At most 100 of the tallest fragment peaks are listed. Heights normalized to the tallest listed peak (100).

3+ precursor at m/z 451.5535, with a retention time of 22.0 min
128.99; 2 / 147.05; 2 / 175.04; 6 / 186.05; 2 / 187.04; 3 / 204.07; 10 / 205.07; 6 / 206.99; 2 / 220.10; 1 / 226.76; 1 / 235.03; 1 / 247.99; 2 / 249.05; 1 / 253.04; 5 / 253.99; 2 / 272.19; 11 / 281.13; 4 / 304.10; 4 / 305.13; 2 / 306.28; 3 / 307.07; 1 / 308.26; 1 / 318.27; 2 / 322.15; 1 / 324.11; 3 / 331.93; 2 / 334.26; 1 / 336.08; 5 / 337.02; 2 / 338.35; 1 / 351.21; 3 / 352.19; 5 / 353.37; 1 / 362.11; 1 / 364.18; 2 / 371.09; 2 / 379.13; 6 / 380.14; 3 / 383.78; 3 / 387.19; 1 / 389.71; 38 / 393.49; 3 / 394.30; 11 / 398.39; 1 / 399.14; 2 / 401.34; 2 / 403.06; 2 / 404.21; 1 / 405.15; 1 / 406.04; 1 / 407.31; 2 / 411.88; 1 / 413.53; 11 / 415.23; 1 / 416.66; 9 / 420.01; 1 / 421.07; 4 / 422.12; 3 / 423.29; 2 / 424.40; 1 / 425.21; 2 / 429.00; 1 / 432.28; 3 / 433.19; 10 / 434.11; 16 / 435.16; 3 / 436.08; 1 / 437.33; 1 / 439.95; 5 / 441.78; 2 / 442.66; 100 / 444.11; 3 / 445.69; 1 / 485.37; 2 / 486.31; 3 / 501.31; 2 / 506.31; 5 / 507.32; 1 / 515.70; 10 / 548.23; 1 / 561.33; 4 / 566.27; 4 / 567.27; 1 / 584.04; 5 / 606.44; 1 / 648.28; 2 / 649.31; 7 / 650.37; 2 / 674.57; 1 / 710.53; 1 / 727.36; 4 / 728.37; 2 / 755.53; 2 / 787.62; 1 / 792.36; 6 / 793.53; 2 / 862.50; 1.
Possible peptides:
- DAHELPEEKER (prob. 99%)
Precursor error: +1.4 ppm
Bond coverage: 8 of 10
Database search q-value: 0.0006
Protein: Phenylalanine--tRNA ligase beta subunit (pheT, A0A7V9Z493)
Position in protein: 589-599
Stretches of unproven order: E4-L5, P6-E7
Peak labels: 175.04 (y1+), 187.04 (b2+), 304.10 (y2+), 324.11 (b3+), 389.71 (y9+++), 394.30 (y6++), 413.53 (y10+++), 432.28 (y3+), 515.70 (y8++), 561.33 (y4+), 566.27 (b5+), 567.27 (b5+ isotope), 792.36 (b7+), 793.53 (b7+ isotope)

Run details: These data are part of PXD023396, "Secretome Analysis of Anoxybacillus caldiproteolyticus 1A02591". Derived from Thermaerobacillus caldiproteolyticus. Conditions of this sample: strain: 1A02591; material: culture supernatant (secretome); medium: casein medium (0.3% casein, 0.2% yeast extract, artificial seawater, pH 7.5); time: 12 h growth at 55°C; extract: TCA/acetone precipitated proteins, trypsin digest; genome: JAEILW000000000. Protein cleavage by trypsin. Fragmentation by CID; spectra measured on LTQ Orbitrap Elite. Fragment m/z values are accurate only to about 0.5.